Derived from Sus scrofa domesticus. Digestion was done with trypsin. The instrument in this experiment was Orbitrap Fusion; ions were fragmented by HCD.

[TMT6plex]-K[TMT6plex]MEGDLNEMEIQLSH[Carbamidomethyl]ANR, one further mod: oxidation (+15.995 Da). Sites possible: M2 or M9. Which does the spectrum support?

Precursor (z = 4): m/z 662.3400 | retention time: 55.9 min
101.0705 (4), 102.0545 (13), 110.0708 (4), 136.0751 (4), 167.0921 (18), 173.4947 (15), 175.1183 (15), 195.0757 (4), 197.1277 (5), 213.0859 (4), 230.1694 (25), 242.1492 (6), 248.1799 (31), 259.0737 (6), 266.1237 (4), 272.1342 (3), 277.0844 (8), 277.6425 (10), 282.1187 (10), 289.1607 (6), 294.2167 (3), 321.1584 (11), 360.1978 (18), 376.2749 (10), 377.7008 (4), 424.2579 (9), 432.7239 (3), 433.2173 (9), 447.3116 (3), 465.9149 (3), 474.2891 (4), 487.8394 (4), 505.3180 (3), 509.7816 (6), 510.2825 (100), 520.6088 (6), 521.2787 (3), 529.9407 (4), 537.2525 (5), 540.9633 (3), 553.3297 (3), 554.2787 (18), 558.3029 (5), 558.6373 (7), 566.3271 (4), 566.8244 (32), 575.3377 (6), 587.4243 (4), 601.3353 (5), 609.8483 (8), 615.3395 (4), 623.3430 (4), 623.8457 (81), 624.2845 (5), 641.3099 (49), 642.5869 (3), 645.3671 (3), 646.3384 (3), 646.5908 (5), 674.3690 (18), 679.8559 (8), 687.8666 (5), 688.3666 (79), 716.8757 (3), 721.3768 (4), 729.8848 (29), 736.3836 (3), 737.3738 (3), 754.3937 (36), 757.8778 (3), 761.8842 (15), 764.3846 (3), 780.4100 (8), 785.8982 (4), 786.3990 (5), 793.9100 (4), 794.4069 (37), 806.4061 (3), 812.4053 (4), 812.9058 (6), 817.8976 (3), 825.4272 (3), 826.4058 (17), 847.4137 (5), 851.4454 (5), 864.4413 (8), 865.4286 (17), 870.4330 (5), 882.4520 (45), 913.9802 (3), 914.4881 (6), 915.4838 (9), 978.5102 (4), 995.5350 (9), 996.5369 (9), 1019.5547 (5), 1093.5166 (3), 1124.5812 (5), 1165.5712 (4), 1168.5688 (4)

Site = M9; peptide = [TMT6plex]-K[TMT6plex]MEGDLNEM[Oxidation]EIQLSH[Carbamidomethyl]ANR. b5++ at 510.2825, b7++ at 623.8457 and b8++ at 688.3666 can be explained by M9 but not by M2.

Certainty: probable
Peak identities:
101.0705	imm Q
102.0545	imm E
110.0708	imm H
175.1183	y1
230.1694	whole tag
242.1492	internal IQ
259.0737	internal EM[Oxidation]-H2O
266.1237	internal H[Carbamidomethyl]A
272.1342	y2-NH3
277.0844	internal EM[Oxidation]
277.6425	y4++
282.1187	internal SH[Carbamidomethyl]
289.1607	y2
294.2167	b1++
321.1584	y5++
360.1978	y3
377.7008	y6++
424.2579	b3++
432.7239	y7-H2O++
433.2173	y7-NH3++
510.2825	b5++
537.2525	y4-NH3
554.2787	y4
566.8244	b6++
587.4243	b1
623.8457	b7++
624.2845	y5-NH3
641.3099	y5
646.3384	parent-CH4SO++++
646.5908	parent-CH4SO++++ isotope
679.8559	b8-NH3++
688.3666	b8++
736.3836	y6-H2O
737.3738	y6-NH3
754.3937	y6
761.8842	b9++
817.8976	b10-NH3++
826.4058	b10++
864.4413	y7-H2O
865.4286	y7-NH3
882.4520	y7
978.5102	y8-NH3
995.5350	y8
996.5369	y8 isotope
1019.5547	b5
1124.5812	y9